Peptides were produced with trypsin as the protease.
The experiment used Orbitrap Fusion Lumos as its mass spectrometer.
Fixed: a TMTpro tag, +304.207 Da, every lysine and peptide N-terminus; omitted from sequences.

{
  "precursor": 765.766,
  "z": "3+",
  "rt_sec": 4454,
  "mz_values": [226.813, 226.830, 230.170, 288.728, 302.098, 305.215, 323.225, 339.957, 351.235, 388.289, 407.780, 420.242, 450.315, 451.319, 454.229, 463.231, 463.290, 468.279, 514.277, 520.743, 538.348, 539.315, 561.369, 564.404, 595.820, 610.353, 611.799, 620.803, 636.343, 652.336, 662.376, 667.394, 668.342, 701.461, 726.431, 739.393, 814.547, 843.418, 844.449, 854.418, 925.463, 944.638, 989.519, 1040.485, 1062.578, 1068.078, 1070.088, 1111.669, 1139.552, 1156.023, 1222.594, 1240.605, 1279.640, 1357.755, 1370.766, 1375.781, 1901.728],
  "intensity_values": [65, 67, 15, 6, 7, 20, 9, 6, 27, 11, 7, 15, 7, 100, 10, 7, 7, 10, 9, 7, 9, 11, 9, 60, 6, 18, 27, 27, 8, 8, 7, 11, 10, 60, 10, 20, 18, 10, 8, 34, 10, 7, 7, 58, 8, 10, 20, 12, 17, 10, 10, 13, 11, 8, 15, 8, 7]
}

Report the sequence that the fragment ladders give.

Neutral mass 2294.276 Da (precursor m/z 765.766, 3+).

y ladder from the C-terminus, baseline water + proton = 19.018:
y1 451.319: +432.301 = K(+304.21)
y2 564.404: +113.085 = L/I
y3 701.461: +137.057 = H
y4 814.547: +113.086 = L/I
From the final y ion to the whole peptide (MH+): 1480.74 = an unread stretch

b series read N-terminus first; origin at a proton (1.007):
b1 468.279: +467.272 = Y with the terminal +304.21
b2 539.315: +71.036 = A
b3 610.353: +71.038 = A
b4 739.393: +129.040 = E
b5 854.418: +115.025 = D
b6 925.463: +71.045 = A
b7 1040.485: +115.022 = D
b8 1139.552: +99.067 = V
b9 1240.605: +101.053 = T

Joining the ladders at b 1240.605 and y 814.547: 241.14 = a gap that fits L/I + Q (order open)

From these steps alone: YAAEDADVT[241.14 Da]LHLK. Leu and Ile weigh the same, so both are written L.

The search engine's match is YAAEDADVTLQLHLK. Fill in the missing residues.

The gap of 241.14 is LQ, calculated 241.143.
Total: 2294.277 Da calculated, 2294.276 Da from the precursor.

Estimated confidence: 99%
Peak annotations:
int DAD	302.10
whole tag	305.22
y3^2	351.24
y4^2	407.78
y1	451.32
y5-17^2	463.29
b1	468.28
b2	539.32
y2	564.40
b3	610.35
y3	701.46
b4	739.39
y4	814.55
b5	854.42
b6	925.46
b7	1040.49
b8	1139.55
b9-18	1222.59
b9	1240.61